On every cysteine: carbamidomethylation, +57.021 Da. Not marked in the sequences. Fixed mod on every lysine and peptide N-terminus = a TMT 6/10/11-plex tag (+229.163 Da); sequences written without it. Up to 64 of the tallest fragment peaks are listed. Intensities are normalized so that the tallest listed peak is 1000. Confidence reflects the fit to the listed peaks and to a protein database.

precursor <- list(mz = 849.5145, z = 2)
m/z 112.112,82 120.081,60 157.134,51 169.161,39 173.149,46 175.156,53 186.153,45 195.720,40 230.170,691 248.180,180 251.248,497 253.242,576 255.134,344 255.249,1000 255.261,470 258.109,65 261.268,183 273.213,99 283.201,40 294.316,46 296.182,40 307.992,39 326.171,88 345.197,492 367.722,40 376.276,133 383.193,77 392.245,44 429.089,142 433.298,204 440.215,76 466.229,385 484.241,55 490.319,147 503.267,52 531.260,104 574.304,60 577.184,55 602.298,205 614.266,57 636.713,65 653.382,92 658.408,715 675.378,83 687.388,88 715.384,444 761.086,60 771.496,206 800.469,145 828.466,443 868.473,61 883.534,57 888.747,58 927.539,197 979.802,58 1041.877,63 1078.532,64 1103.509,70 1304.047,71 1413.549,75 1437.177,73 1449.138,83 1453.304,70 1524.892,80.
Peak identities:
  658.408 y4
  230.170 cleaved tag
  345.197 b1
  715.384 b5
  828.466 b6
  771.496 y5
  602.298 b4
  433.298 y2
  927.539 b7
  800.469 a6
  376.276 y1
  531.260 b3
  687.388 a5
  258.109 int GEA
  574.304 a4
  503.267 a3
Plausible peptides: {"N[Deamidated]GEALLVLPQGK": "99%"}
Modified residues: deamidation on N1
Chemical formula: C71[13C]8H134N16[15N]2O22
Precursor error: +0.9 ppm
Explained intensity: 40%
Bond coverage: 9 of 11
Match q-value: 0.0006
Taxon: Cyprinodon variegatus
Observed mass: 1697.014 Da
Residues the ladder does not order: G2-E3, P9-Q10

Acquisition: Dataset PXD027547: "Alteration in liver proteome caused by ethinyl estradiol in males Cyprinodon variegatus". The origin of the sample is Cyprinodon variegatus. The study asks how the synthetic estrogen ethinyl estradiol changes the liver proteome of adult male sheepshead minnow. Fish were exposed to 100 ng/L ethinyl estradiol or a DMSO solvent control for 7 days. Five pools per treatment, each of three fish, were labelled in one TMT10-plex set and split into 8 fractions. Sample conditions: run type: fraction series; material: liver; sex: male; TMT mix: 5 ethinyl estradiol 100 ng/L pools and 5 solvent control (DMSO) pools; time: 7 days exposure. Peptides were produced with trypsin as the protease. Tandem mass spectra were obtained on LTQ Orbitrap Elite.